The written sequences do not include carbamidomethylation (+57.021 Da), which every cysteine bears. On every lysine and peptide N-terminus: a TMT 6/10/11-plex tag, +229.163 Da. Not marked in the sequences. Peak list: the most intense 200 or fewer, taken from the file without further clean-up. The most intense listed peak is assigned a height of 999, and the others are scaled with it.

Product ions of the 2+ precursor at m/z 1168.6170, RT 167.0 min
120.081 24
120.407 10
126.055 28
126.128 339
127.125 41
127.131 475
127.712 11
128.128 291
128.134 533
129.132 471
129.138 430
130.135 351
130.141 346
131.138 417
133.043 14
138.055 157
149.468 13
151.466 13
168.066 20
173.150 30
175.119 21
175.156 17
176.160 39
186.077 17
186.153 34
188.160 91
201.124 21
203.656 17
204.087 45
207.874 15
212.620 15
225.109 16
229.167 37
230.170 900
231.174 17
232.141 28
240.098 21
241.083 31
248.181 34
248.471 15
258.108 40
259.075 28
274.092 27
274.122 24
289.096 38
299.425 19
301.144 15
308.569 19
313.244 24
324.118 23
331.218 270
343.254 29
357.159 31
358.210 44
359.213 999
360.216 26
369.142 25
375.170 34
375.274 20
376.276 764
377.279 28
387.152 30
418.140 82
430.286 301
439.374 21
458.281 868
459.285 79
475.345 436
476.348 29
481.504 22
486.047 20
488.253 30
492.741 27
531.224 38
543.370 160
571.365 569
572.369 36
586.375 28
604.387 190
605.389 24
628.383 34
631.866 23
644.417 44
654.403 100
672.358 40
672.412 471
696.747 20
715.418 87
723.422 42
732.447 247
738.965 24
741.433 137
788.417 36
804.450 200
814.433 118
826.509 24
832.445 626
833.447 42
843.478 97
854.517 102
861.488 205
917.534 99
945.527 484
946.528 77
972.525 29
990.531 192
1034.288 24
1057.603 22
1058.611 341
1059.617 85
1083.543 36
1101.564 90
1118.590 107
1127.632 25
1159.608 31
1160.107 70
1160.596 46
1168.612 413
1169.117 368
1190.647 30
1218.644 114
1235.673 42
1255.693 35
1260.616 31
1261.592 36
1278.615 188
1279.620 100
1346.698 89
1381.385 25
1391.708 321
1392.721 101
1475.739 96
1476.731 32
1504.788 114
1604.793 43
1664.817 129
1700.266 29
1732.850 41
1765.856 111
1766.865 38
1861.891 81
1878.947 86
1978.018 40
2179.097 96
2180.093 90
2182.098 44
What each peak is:
| m/z | ion |
|---|---|
| 359.213 | b1 |
| 230.170 | tag ion |
| 458.281 | b2 |
| 376.276 | y1 |
| 832.445 | b5 |
| 571.365 | b3 |
| 128.134 | tag reporter |
| 945.527 | b6 |
| 127.131 | tag reporter |
| 129.132 | tag reporter |
| 672.412 | b4 |
| 475.345 | y2 |
| 129.138 | tag reporter |
| 131.138 | tag reporter |
| 1168.612 | precursor++ |
| 1169.117 | precursor++ iso1 |
| 130.135 | tag reporter |
| 130.141 | tag reporter |
| 1058.611 | b7 |
| 126.128 | tag reporter |
| 1391.708 | y9 |
| 430.286 | a2 |
| 128.128 | tag reporter |
| 331.218 | a1 |
| 732.447 | y4 |
| 861.488 | y5 |
| 804.450 | a5 |
| 990.531 | y6 |
| 604.387 | y3 |
| 1278.615 | y8 |
| 543.370 | a3 |
| 1664.817 | y11 |
| 814.433 | b5-H2O |
| 1504.788 | y10 |
| 1218.644 | b8 |
| 1765.856 | y12 |
| 1118.590 | y7 |
| 1392.721 | y9 iso1 |
| 654.403 | b4-H2O |
| 1279.620 | y8 iso1 |
| 917.534 | a6 |
| 843.478 | y5-H2O |
| 1475.739 | b10 |
| 1101.564 | y7-NH3 |
| 1346.698 | b9 |
| 715.418 | y4-NH3 |
| 1878.947 | y13 |
| 1059.617 | b7 iso1 |
| 418.140 | internal CQE |
| 1861.891 | b13 |
| 459.285 | b2 iso1 |
| 946.528 | b6 iso1 |
| 1160.107 | precursor-NH3++ |
| 644.417 | a4 |
| 1604.793 | b11 |
| 833.447 | b5 iso1 |
| 1732.850 | b12 |
| 127.125 | tag reporter |
| 258.108 | internal QE |
| 1978.018 | y14 |
| 1766.865 | y12 iso1 |
| 289.096 | internal CQ |
| 531.224 | internal LCQE |
| 572.369 | b3 iso1 |
| 1261.592 | y8-NH3 |
| 375.170 | internal LTC |
| 1476.731 | b10 iso1 |
| 1260.616 | y8-H2O |
| 357.159 | internal LTC-H2O |
| 1159.608 | precursor-H2O++ |
| 1190.647 | a8 |
| 387.152 | internal QEE |
| 488.253 | internal LTCI |
| 476.348 | y2 iso1 |
| 972.525 | y6-H2O |
| 377.279 | y1 iso1 |
| 586.375 | y3-H2O |
| 360.216 | b1 iso1 |
| 369.142 | internal QEE-H2O |
| 274.122 | internal CI |
| 605.389 | y3 iso1 |
| 240.098 | internal QE-H2O |
| 231.174 | tag ion iso1 |
| 133.043 | imm. C(cam) |
Proposed sequence: EVLTCILCQEEQEVK
Certainty: 99%
Chemical formula: C94[13C]8H172N22[15N]2O33S2 | Precursor mass error: +1.1 ppm | Share of listed intensity explained: 88% | Bond coverage: 14 of 14 | Source protein: E3 ubiquitin-protein ligase UBR1 (UBR1, Q8IWV7) | Protein's organism: Homo sapiens

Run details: Source organism: Homo sapiens. Conditions of this sample: material: lung tissue; clinical group: never-smoker lung adenocarcinoma without EGFR or ALK alteration; extract: tryptic peptides, high-pH reversed-phase fraction, global proteome; fraction: 16. The digestion used trypsin. The instrument was Q Exactive, and the fragmentation method was HCD.